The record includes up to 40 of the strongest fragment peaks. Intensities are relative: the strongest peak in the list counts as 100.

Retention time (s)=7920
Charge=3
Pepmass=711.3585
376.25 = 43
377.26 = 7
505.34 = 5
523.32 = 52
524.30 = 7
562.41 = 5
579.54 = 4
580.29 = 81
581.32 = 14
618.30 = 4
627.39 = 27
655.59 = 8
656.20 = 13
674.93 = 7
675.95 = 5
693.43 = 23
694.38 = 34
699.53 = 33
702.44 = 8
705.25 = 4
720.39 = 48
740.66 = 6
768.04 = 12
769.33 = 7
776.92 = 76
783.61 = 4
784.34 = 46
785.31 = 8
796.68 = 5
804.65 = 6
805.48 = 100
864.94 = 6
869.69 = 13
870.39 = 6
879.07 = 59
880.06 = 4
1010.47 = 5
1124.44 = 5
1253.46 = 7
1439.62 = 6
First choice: [TMT6plex]-YDFEPENEGELGFK[TMT6plex]
Confidence: 0.99
Modifications: a TMT 6/10/11-plex tag on the N-terminus and a TMT 6/10/11-plex tag on K14
Elemental formula: C92[13C]8H144N18[15N]2O31
Calculated monoisotopic mass: 2131.0515 Da
Mass error: +1.0 ppm
From protein: Endophilin-A1 (SH3GL2, Q99962)
Protein positions: 299-312
Protein's organism: Homo sapiens
Termini: one end was not made by the enzyme
Order not shown by the fragments: Y1-E4, P5-E6
Fragment annotation:
m/z 376.25: y1
m/z 377.26: y1 M+1
m/z 523.32: y2
m/z 524.30: y2 M+1
m/z 580.29: y3
m/z 581.32: y3 M+1
m/z 627.39: b8++ or a3
m/z 656.20: b9++
m/z 674.93: y10++
m/z 693.43: y4
m/z 720.39: b10++
m/z 768.04: b11-H2O++
m/z 776.92: b11++
m/z 784.34: b4
m/z 785.31: b4 M+1
m/z 805.48: b12++
m/z 879.07: b13++
m/z 1010.47: b6
m/z 1124.44: b7
m/z 1253.46: b8
m/z 1439.62: b10

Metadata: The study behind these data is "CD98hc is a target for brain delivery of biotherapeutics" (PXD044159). Biological source: Homo sapiens. The study engineers an Fc-based transport vehicle binding CD98hc (SLC3A2) to carry antibodies across the blood-brain barrier, and characterises its kinetics and biodistribution in knock-in mice and cynomolgus monkeys. These runs are TMT-multiplexed proteomics of isolated brain vessels (capillaries), likely used to profile membrane transporter targets such as CD98hc at the blood-brain barrier. The runs are two TMT sets, each split into 8 high-pH fractions. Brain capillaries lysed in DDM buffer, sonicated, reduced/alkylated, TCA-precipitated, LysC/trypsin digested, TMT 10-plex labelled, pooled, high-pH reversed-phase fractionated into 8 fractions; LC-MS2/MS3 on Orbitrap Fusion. Digestion enzyme: trypsin. The instrument in this experiment was Orbitrap Fusion; ions were fragmented by CID. MS2 resolution: low (0.5 m/z tolerance).